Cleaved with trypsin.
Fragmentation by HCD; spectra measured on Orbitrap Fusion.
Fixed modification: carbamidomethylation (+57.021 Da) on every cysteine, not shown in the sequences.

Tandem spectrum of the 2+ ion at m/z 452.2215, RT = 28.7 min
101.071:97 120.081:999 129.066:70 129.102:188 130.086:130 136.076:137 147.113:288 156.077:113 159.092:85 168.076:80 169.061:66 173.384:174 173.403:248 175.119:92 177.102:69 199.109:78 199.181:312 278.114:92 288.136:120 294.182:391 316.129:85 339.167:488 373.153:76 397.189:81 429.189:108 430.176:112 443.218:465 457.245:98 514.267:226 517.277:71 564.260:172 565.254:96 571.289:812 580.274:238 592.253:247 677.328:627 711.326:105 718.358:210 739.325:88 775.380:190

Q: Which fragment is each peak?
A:
147.113	y_1
294.182	y_2
457.245	y_3
514.267	y_4
571.289	y_5
718.358	y_6
775.380	y_7
129.102	y_1-H2O
130.086	y_1-NH3
168.076	b_2-H2O
169.061	b_2-NH3
316.129	b_3-NH3
373.153	b_4-NH3
429.189	b_5-H2O
430.176	b_5-NH3
592.253	b_6-H2O
739.325	b_7-H2O
101.071	a_1
443.218	precursor-H2O^2+
278.114	int. GGY
120.081	Imm-F
136.076	Imm-Y

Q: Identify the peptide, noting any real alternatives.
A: QGFGGYFK - confident

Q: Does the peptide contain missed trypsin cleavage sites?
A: No missed cleavages.

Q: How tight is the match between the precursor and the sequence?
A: m/z (calc) = 452.2216; error = -0.2 ppm.

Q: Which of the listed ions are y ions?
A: y1, y2, y3, y4, y5, y6 and y7.

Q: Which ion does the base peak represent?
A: The peak at m/z 120.081 is Imm-F: the immonium ion of phenylalanine.